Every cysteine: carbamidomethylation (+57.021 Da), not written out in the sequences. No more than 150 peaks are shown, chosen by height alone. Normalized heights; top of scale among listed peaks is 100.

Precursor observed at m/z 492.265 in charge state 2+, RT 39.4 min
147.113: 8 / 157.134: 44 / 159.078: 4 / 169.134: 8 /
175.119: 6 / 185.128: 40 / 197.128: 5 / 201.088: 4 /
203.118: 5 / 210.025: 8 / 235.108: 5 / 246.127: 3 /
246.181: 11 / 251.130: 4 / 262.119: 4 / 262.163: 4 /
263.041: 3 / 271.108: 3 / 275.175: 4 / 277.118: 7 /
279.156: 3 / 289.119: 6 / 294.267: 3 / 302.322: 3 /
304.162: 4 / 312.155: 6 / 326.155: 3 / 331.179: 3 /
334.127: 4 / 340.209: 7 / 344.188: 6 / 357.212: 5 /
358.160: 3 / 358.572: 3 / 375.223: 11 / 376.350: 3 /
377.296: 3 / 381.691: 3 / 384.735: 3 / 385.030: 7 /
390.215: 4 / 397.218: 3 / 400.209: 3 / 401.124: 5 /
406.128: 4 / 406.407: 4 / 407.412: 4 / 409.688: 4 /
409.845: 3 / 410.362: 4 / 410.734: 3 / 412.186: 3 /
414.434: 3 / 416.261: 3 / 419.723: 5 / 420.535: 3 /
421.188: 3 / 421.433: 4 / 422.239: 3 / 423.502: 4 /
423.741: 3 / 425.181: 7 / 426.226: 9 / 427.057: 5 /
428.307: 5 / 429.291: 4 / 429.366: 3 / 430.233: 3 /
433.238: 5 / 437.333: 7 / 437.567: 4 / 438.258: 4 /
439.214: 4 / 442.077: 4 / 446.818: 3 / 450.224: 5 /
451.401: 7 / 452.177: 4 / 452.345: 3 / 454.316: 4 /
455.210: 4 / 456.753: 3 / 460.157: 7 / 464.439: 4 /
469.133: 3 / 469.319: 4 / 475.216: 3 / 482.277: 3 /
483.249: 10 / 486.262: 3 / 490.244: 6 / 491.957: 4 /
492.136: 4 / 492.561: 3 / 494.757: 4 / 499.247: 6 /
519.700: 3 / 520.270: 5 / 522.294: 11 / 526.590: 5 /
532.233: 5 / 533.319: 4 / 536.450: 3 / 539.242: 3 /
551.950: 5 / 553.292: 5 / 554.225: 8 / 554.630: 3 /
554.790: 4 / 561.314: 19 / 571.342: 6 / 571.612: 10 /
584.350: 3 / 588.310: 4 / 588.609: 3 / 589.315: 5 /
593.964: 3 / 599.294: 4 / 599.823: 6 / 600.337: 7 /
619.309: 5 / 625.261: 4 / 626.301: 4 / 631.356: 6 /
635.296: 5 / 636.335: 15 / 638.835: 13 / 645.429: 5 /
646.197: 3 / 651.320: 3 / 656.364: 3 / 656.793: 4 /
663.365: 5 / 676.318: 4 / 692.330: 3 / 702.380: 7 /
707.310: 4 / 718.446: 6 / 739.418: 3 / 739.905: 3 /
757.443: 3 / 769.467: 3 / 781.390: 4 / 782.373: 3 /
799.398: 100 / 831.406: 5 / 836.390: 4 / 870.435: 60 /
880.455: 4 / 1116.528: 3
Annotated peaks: y1 at 147.113 | y2 at 246.181 | y3 at 375.223 | y4 at 522.294 | y5 at 636.335 | y6 at 799.398 | y7 at 870.435 | b2 at 185.128 | y3-H2O at 357.212 | y5-NH3 at 619.309 | y6-H2O at 781.390 | y6-NH3 at 782.373 | a2 at 157.134 | internal-AY at 235.108 | internal-NF at 262.119 | internal-FE at 277.118 | internal-YNF at 425.181 | internal-YNFE at 554.225
Candidates, best first:
1. LAYNFEVK | 0.99
Mods: none; Calculated monoisotopic mass: 982.5124 Da; Matched intensity: 37%; Bonds covered: 7 of 7; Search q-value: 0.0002; Source protein: RED family protein (TGME49_249360, A0A125YLV9); Residues: 230-237; Species: Toxoplasma gondii

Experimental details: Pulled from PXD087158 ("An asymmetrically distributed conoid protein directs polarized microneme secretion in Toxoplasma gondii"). The material is from Toxoplasma gondii ME49. Sample details: extract: streptavidin enrichment of biotinylated proteins, in-gel tryptic digest. The proteins had been digested by trypsin.